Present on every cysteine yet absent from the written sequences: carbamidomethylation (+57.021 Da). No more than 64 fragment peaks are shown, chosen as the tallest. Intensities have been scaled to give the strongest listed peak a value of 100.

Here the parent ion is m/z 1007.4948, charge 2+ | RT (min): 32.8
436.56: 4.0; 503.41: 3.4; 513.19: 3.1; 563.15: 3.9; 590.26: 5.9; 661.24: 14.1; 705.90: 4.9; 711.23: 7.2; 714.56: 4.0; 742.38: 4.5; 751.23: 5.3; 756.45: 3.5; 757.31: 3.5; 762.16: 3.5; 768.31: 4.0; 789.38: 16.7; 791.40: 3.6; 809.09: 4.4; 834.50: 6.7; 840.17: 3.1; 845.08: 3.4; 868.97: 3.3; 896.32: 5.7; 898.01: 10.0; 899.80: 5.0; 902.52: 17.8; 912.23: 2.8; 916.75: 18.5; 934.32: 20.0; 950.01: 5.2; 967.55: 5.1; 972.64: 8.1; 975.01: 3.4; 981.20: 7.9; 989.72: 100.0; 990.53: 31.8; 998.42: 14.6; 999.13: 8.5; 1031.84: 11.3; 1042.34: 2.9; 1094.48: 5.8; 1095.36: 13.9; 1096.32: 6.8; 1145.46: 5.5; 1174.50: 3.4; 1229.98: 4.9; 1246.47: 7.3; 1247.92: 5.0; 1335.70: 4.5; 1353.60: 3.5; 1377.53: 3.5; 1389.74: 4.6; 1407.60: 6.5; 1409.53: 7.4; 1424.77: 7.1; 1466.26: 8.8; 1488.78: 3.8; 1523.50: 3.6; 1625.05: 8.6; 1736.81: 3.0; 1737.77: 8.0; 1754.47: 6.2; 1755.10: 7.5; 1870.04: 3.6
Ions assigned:
y5 503.41
y6 +S 590.26
y7 +A 661.24
y8 +K 789.38
y9 +L 902.52
y10 +E 1031.84
y11 +N 1145.46
y15 1625.05
b7 768.31
b12 1353.60
b13 +A 1424.77
b7-NH3 751.23
b10-H2O 1094.48
b10-NH3 1095.36
b12-H2O 1335.70
b13-NH3 1407.60
b17-H2O 1736.81
b17-NH3 1737.77
b18^2+ or y18-H2O^2+ 934.32
p-H2O^2+ 998.42
b10-NH3 iso1 1096.32
Proposed peptides:
  QSSSTNYTNELKASGGEIK (prob. 99%)
PTMs: none
Elemental formula: C83H136N24O34
Share of listed intensity explained: 35%
Bond coverage: 9 of 18
Neutral mass: 2012.975 Da
Stretches of unproven order: Q1-S4, T5-Y7, G15-K19

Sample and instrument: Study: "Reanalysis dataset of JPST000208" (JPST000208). Derived from Homo sapiens. Sample conditions: material: cultured cells; health: colorectal cancer; mixed cell lines: SW480 (non-metastatic) and SW620 (metastatic). For digestion, trypsin was used. Instrument for these spectra: LTQ Orbitrap Velos. Fragment masses are of low resolution, good to about 0.5 m/z.